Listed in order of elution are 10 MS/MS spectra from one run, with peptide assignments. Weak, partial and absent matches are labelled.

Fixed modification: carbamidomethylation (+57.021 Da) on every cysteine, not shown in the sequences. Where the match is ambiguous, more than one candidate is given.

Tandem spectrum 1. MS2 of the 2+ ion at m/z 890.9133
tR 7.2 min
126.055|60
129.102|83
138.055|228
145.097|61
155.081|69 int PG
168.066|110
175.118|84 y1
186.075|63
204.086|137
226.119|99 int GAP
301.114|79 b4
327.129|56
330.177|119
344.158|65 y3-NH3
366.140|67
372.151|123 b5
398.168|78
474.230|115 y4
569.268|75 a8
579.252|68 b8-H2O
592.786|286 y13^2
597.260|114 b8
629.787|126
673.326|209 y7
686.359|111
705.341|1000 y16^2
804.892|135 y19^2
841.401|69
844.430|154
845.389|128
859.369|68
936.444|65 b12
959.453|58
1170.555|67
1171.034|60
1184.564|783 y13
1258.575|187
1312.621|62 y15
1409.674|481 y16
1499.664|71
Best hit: GDAGAPGAPGGKGDAGAP[Oxidation]GER (possible)

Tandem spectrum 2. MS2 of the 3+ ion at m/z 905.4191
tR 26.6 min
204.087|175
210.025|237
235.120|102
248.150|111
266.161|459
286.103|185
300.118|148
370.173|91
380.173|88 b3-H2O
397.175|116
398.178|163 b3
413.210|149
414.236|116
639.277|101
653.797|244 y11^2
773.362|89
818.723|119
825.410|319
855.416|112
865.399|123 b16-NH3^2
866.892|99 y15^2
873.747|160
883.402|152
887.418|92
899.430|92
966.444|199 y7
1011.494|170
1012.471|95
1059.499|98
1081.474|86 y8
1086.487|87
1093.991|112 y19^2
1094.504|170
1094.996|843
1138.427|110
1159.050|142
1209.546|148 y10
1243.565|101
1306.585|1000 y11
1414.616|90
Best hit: YPHKPEIN[Deamidated]STTHPGADLQENFCR via the M+2 peak (probable)

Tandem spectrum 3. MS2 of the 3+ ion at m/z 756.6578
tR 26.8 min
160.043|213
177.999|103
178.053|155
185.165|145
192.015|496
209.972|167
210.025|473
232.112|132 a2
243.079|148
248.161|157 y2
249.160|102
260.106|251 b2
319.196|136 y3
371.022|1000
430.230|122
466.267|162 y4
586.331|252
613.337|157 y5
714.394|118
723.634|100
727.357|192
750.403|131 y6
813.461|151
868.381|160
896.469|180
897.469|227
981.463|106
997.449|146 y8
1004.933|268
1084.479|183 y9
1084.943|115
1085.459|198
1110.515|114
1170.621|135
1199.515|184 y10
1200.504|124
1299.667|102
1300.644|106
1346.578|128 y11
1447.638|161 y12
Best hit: VCSNDN[Deamidated]KTFDSSCHFFATK via the M+2 peak (possible) or VCSN[Deamidated]DNKTFDSSCHFFATK via the M+2 peak (possible)

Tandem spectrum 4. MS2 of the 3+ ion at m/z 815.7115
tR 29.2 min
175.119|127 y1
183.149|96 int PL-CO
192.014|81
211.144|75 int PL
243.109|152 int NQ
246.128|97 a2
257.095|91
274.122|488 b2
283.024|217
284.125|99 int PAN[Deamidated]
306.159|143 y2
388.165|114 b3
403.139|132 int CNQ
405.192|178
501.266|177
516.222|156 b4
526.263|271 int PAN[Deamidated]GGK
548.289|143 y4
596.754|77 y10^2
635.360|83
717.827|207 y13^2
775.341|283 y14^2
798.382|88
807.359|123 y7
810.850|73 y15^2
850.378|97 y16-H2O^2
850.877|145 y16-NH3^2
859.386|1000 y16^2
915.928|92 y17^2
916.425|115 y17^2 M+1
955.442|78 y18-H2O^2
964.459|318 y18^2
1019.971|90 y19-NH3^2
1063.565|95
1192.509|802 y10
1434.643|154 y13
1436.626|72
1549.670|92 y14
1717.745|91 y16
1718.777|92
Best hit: LCNQPLPAN[Deamidated]GGKPCQGSDLEMR via the M+2 peak (probable)

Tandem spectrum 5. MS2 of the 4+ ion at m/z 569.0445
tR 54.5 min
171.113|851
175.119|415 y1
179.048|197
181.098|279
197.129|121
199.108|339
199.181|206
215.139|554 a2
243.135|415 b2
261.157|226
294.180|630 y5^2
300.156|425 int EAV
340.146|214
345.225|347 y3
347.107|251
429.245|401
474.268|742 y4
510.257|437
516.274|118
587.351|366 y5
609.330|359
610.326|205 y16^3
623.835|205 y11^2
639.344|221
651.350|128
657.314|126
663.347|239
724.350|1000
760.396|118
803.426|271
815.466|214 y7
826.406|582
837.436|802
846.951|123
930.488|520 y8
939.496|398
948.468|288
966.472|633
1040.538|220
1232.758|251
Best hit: IEW[Oxidation]HLNAFSTKDEVIEAVR (likely)

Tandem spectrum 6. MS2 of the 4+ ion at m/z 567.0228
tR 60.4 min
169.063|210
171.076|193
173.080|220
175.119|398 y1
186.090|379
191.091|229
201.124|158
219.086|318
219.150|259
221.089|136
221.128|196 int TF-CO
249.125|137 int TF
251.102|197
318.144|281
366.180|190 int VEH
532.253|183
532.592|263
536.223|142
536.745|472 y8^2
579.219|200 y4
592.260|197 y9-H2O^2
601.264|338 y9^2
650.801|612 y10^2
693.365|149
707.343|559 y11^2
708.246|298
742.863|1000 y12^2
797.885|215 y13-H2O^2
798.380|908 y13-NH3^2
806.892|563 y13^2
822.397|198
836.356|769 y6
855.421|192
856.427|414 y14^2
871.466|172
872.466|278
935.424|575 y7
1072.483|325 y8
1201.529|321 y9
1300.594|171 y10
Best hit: TN[Deamidated]STFVQALVEHVKEECDR via the M+2 peak (probable)

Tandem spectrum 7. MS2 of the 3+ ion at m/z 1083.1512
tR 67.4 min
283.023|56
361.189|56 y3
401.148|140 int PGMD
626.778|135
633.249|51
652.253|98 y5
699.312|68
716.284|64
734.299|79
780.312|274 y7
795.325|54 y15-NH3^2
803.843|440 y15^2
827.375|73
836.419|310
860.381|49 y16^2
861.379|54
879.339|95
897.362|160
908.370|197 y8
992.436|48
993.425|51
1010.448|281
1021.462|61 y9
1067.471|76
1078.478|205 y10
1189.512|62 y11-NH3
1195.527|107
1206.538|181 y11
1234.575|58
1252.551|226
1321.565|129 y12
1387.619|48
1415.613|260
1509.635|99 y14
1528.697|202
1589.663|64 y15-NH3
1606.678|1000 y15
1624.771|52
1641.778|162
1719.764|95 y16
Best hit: NHTYN[Deamidated]TYIGQGYIIPGMDQGLQGACMGER via the M+2 peak (possible) or N[Deamidated]HTYNTYIGQGYIIPGMDQGLQGACMGER via the M+2 peak (unlikely) or NHTYNTYIGQ[Deamidated]GYIIPGMDQGLQGACMGER via the M+2 peak (unlikely) or NHTYNTYIGQGYIIPGMDQGLQGACMGER via the M+3 peak (unlikely)
The extra dalton could be deamidation or an isotope peak.

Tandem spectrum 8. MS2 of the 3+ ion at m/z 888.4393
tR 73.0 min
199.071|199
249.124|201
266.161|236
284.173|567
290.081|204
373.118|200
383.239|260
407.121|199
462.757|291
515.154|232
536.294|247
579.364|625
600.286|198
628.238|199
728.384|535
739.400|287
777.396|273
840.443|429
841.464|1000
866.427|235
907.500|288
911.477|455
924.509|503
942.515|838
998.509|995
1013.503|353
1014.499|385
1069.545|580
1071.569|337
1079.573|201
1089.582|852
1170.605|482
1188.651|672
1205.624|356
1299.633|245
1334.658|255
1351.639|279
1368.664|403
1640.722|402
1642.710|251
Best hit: unidentified

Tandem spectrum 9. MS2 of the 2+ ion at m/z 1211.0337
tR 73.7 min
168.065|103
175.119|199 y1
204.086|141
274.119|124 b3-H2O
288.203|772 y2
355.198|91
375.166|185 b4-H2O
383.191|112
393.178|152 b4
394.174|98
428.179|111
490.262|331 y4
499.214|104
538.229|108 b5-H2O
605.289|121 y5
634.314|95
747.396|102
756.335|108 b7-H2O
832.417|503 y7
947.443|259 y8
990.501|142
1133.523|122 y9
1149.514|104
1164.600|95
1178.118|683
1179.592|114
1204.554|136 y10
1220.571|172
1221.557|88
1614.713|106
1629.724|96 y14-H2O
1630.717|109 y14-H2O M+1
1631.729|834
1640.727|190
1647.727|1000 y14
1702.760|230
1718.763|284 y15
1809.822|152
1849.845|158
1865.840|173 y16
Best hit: GSFTYFAP[Oxidation]SNEAWDNLDSDIR (possible) or GSFTYFAPSNEAW[Oxidation]DNLDSDIR (unlikely)
Positional isomers that this scan does not fully resolve.

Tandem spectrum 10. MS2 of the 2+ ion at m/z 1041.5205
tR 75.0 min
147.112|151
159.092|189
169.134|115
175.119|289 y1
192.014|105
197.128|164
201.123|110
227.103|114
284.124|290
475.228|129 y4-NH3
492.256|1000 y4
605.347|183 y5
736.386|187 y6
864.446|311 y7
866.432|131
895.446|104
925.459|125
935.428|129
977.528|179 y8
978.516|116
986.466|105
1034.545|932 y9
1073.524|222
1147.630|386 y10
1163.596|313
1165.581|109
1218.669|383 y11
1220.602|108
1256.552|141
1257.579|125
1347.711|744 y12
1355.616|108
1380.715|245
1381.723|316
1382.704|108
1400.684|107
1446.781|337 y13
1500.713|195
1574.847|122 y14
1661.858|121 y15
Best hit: AMN[Deamidated]TSQVEALGIQMLPGYR via the M+2 peak (possible) or AMNTSQVEALGIQMLPGYR via the M+3 peak (possible)
The extra dalton could be deamidation or an isotope peak.

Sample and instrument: This sample is of Homo sapiens origin. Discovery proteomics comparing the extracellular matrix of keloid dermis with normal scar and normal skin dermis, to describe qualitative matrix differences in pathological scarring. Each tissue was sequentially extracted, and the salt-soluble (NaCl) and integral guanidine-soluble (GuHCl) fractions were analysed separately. Recorded for this sample: material: dermis (de-epithelialized skin); extract: 0.5 M sodium chloride (loosely bound ECM fraction). Proteins were digested with trypsin. The instrument used was Q Exactive.